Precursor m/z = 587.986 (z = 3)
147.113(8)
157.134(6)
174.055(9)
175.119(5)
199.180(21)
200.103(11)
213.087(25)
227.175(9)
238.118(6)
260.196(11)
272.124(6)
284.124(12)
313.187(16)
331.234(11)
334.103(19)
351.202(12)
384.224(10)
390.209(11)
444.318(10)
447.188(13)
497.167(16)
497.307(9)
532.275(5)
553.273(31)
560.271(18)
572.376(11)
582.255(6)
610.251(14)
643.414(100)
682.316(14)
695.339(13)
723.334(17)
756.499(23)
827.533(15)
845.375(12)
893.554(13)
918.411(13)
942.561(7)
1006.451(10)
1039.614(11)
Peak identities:
147.11 → y1 +K
260.20 → y2 +L
331.23 → y3 +A
444.32 → y4 +L
572.38 → y5 +Q
643.41 → y6 +A
756.50 → y7 +I
827.53 → y8 +A
942.56 → y9 +D
1039.61 → y10 +P
227.18 → b2 +II
560.27 → b4 +DW[+31.9898]
723.33 → b5 +Y
1006.45 → b8 +PDA
199.18 → a2
532.28 → a4
695.34 → a5
200.10 → internal AQ
213.09 → internal PD
284.12 → internal PDA
313.19 → internal IAQ
334.10 → internal DW[+31.9898]
384.22 → internal AIAQ
447.19 → internal IDW[+31.9898]
497.17 → internal DW[+31.9898]Y
610.25 → internal IDW[+31.9898]Y
Putative peptide: IIDW[+31.9898]YPDAIAQLALK
ID confidence: 85%
Alternative assignments: none found
Modifications: dioxidation on W4
Formula: C83H128N18O24
Monoisotopic mass: 1760.9349 Da
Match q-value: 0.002
Order not shown by the fragments: D3-W4

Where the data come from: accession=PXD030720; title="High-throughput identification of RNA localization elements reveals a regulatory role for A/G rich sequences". Sample from Mus musculus. Conditions of this sample: material: RNA pull-down eluate from differentiated neuronal cell lysate; extract: desthiobiotinylated RNA affinity purification. The enzyme used for digestion was trypsin. The instrument was Q Exactive HF. Fragment peaks have been charge-reduced to 1+ wherever their charge could be determined.